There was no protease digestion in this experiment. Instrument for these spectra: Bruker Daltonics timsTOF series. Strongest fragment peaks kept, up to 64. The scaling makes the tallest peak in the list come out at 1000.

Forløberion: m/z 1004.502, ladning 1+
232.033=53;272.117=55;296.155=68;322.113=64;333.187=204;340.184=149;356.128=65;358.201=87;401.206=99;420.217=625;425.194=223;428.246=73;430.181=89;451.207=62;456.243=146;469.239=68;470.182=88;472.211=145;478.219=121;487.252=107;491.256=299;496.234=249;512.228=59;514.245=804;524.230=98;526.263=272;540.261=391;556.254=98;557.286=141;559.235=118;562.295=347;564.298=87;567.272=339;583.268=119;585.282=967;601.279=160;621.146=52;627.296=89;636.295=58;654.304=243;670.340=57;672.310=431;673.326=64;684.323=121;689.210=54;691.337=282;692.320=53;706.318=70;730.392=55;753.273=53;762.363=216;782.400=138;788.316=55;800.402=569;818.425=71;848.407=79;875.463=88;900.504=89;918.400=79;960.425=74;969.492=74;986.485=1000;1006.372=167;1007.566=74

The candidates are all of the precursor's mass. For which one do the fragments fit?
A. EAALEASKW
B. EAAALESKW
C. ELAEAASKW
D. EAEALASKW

ELAEAASKW (C). Matching the b and y ions to the spectrum gives 9 for A, 8 for B, 11 for C and 8 for D.

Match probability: 99%
Annotated peaks:
- internal-AEA, 272.117
- y2, 333.187
- internal-AASK, 358.201
- y3, 420.217
- b4-H2O, 425.194
- y4, 491.256
- b5-H2O, 496.234
- b5, 514.245
- a6, 557.286
- y5, 562.295
- b6-H2O, 567.272
- b6, 585.282
- b7-H2O, 654.304
- b7, 672.310
- y6-H2O, 673.326
- y6, 691.337
- y7, 762.363
- b8-H2O, 782.400
- b8, 800.402
- y8, 875.463
- prec-H2O, 986.485